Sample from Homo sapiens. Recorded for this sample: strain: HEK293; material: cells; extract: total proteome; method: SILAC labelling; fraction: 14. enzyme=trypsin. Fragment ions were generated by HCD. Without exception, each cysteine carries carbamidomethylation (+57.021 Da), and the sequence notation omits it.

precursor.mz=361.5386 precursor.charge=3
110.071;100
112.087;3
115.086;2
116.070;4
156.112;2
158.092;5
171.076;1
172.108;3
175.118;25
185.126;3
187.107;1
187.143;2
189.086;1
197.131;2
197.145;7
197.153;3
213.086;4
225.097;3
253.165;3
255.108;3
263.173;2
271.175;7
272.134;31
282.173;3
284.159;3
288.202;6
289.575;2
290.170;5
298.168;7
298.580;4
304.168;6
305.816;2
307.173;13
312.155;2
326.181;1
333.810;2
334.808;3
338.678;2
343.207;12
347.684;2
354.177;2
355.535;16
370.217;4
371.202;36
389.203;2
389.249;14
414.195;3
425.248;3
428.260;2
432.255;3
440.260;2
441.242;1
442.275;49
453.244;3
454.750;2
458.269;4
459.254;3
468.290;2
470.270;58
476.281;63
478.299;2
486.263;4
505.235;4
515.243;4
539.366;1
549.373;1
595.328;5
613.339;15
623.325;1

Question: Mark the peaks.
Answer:
175.118,y1 +R
288.202,y2 +L
389.249,y3 +T
476.281,y4 +S
613.339,y5 +H
307.173,y5²⁺
272.134,b2 +RD
371.202,b3 +V
470.270,b4 +V
304.168,b5²⁺ +H
347.684,b6²⁺ +S
454.750,b8²⁺ +TL
158.092,y1-NH3
271.175,y2-NH3
458.269,y4-H2O
459.254,y4-NH3
595.328,y5-H2O
298.168,y5-H2O²⁺
255.108,b2-NH3
354.177,b3-NH3
453.244,b4-NH3
338.678,b6-H2O²⁺
389.203,b7-H2O²⁺
343.207,a3
442.275,a4
355.535,prec-H2O³⁺
171.076,int ST-H2O
189.086,int ST
225.097,int HS
110.071,imm H
112.087,imm R-NH3

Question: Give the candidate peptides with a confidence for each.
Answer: RDVVHSTLR (99%)

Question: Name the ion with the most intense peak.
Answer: The peak at m/z 110.071 comes from imm H, that is, the immonium ion of histidine.